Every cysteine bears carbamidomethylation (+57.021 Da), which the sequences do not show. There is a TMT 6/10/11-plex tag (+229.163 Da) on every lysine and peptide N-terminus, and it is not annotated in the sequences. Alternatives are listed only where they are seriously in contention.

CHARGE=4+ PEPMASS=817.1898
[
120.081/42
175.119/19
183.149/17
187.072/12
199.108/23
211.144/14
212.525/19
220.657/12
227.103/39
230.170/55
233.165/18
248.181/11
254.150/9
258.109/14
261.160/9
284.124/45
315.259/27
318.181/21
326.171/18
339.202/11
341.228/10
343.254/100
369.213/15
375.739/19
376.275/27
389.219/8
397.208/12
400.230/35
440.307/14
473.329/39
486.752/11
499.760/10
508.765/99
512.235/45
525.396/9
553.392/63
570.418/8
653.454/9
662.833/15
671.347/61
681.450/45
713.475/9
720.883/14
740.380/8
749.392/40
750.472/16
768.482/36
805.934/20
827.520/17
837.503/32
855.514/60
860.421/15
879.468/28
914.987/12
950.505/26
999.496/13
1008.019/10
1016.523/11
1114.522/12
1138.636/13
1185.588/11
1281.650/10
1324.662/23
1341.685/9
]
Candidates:
* LPLQSSPEGLDAAFIGVPLDTGTSNRPGAR (prob. 0.99)
Mods: only the fixed ones
Elemental formula: C140[13C]4H234N39[15N]O46
Monoisotopic mass: 3264.7305 Da
Precursor mass error: -0.1 ppm
Protein match: Guanidino acid hydrolase, mitochondrial (Agmat, A2AS89)
Protein positions: 68-97
Organism: Mus musculus
Peak identities: b1 343.254, y10++ 508.765, b3 553.392, y13++ 671.347, b6 855.514, tag ion 230.170, int. PEG 284.124, int. PEGLD 512.235, b4 681.450, immonium F 120.081, y15++ 749.392, int. PE 227.103, b5 768.482, y4 400.230, b6-H2O 837.503, y17++ 879.468, a1 315.259, y19++ 950.505, y13-NH3 1324.662, int. PE-CO 199.108, int. FIG 318.181, y16++ 805.934, y1 175.119, int. FI-CO 233.165, int. PLD 326.171, a6 827.520, int. PL-CO 183.149, b5-H2O 750.472, y13-NH3++ 662.833, int. PL 211.144, int. DAA 258.109, y14++ 720.883, b2 440.307, y10-NH3 999.496, b9 1138.636, y11-NH3 1114.522, int. PEGL 397.208, int. EG 187.072, y18++ 914.987, int. PLQ 339.202, y10 1016.523, y20++ 1008.019, y10-H2O++ 499.760, int. GVP 254.150, a3 525.396, a4 653.454, y13 1341.685, int. FI 261.160, y7-NH3 740.380, int. AFIG 389.219

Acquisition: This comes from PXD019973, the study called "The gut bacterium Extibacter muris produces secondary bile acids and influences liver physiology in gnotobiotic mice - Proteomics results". The sample was obtained from Mus musculus. Recorded for this sample: material: liver. Digest: trypsin. Source instrument: Q Exactive HF.